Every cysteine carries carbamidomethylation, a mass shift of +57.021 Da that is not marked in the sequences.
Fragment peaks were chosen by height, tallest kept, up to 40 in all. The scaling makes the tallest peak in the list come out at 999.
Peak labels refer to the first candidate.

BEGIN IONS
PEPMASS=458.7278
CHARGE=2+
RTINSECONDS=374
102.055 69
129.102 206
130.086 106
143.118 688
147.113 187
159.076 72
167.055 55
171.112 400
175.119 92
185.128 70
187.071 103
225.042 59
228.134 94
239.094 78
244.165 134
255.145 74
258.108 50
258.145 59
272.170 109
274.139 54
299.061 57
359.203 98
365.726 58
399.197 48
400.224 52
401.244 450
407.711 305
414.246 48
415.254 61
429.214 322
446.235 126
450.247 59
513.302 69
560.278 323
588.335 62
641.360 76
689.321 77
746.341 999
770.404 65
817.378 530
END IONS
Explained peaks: y1 +R at 175.119, y2 +P at 272.170, y3 +S at 359.203, y4 +S at 446.235, y5 +N at 560.278, y6 +E at 689.321, y7 +G at 746.341, y8 +A at 817.378, b2 +VA at 171.112, b3 +G at 228.134, y2-NH3 at 255.145, a2 at 143.118, GE-CO internal at 159.076, GE internal at 187.071, AGE internal at 258.108, immonium E at 102.055
Proposed peptides:
1. VAGENSSPR	confident, 99%
Calculated monoisotopic mass: 915.4410 Da
Precursor error: +0.0 ppm
Share of listed intensity explained: 59%
Organism: Marchantia polymorpha
Observed mass: 915.441 Da
Order not shown by the fragments: none

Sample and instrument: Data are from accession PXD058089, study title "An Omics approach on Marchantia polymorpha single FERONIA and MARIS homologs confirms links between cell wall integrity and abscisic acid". Sample: Marchantia polymorpha. The sample: run type: fraction series; material: thallus with rhizoids; pooled conditions: Tak-1, Tak-2, Mpfer-1, Mpmri-1; extract: strong cation exchange fractionation; fraction: SCX fraction 5. Peptides were produced with trypsin as the protease. Instrument: Q Exactive Plus (fragmentation by HCD).